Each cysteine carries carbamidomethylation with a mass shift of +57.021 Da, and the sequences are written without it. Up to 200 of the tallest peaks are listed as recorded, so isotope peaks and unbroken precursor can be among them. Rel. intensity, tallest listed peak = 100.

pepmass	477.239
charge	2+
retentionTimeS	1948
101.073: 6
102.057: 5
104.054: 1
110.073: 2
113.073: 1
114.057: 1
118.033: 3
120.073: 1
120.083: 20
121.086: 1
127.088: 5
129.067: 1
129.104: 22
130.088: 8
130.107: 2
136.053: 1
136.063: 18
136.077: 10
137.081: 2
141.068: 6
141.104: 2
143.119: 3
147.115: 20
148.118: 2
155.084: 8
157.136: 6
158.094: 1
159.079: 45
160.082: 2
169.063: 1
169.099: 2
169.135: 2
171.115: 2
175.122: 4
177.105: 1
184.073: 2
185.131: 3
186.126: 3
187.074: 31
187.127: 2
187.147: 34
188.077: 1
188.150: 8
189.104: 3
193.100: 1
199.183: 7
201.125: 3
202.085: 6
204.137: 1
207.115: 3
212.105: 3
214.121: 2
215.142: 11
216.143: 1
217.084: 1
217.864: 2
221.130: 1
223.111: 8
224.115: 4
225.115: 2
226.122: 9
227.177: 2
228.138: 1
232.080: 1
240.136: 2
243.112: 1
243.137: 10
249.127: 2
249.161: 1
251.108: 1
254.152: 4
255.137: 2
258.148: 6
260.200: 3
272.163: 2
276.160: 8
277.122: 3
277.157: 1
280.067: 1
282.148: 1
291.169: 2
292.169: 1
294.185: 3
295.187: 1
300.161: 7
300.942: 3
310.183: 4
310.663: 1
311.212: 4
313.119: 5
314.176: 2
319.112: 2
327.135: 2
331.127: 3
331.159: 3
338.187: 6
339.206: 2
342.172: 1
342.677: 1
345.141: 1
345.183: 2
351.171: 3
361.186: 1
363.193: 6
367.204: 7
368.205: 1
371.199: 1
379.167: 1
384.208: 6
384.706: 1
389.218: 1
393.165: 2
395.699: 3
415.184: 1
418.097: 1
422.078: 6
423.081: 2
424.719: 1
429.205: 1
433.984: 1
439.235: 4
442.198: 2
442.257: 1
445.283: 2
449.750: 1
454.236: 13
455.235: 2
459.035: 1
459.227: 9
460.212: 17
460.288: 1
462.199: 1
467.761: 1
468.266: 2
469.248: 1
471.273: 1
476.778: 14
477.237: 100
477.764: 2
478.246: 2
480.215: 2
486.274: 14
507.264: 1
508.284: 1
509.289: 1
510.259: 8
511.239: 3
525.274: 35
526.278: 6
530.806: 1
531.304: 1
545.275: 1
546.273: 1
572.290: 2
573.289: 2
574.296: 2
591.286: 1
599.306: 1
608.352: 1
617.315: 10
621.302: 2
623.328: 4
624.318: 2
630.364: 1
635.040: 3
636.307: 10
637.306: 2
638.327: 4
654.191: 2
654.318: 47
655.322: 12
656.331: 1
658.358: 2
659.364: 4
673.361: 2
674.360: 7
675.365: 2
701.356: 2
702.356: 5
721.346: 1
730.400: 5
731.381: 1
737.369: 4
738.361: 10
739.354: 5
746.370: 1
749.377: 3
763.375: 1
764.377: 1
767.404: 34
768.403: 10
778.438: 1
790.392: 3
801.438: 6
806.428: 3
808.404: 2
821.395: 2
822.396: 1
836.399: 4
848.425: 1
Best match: DALEASGYK
Probability correct: 99%
Molecular formula: C41H64N10O16
Theoretical neutral mass: 952.4502 Da
Bond coverage: 7 of 8
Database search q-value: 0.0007
Protein match: Probable transcriptional regulatory protein RAK27_06730 (RAK27_06730, A0AAW9K1Z0)
Protein's organism: Carnobacterium maltaromaticum
Assigned peaks:
  102.057 imm(E)
  129.104 y1-18
  130.088 y1-17
  130.107 y1-18 13C
  136.077 imm(Y)
  137.081 imm(Y) 13C
  147.115 y1
  148.118 y1 13C
  159.079 a2
  160.082 a2 13C
  169.063 b2-18
  187.074 b2
  188.077 b2 13C
  272.163 a3
  282.148 b3-18
  292.169 y2-18
  300.161 b3
  310.183 y2
  314.176 int(ALE)
  367.204 y3
  368.205 y3 13C
  379.167 int(ASGY)
  384.208 y7^2+
  384.706 y7^2+ 13C
  429.205 b4
  454.236 y4
  455.235 y4 13C
  477.237 prec^2+
  507.264 y5-18
  525.274 y5
  526.278 y5 13C
  636.307 y6-18
  637.306 y6-18 13C
  654.318 y6
  655.322 y6 13C
  656.331 y6 13C2
  767.404 y7
  768.403 y7 13C

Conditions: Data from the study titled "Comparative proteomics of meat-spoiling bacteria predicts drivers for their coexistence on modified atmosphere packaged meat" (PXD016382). The proteins were cleaved with trypsin. Spectra were acquired by HCD fragmentation; the instrument was Q Exactive HF-X.